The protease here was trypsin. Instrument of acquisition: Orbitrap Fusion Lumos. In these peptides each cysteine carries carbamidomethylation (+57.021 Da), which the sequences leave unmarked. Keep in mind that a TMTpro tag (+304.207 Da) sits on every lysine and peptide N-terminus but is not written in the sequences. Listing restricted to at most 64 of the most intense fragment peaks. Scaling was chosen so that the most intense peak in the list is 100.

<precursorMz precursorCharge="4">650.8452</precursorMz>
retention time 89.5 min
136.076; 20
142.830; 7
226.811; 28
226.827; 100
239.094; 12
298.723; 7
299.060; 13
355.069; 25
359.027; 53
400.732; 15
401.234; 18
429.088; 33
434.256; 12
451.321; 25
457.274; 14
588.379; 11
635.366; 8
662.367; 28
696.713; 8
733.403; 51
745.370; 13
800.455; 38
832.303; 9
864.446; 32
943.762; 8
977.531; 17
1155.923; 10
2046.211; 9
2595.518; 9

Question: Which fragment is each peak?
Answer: Y immonium at 136.08 | y4++ at 400.73 | b1 at 434.26 | y1 at 451.32 | y5++ at 457.27 | y2 at 588.38 | b3 at 662.37 | b4 at 733.40 | y4 at 800.46 | b5 at 864.45 | b6 at 977.53

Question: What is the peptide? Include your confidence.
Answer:
1. EIDAMLYSSLMELPDHK	almost certain

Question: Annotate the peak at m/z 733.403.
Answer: Ion: b4. m/z: 733.403. Corresponds to the first 4 residues (EIDA), charge 1+.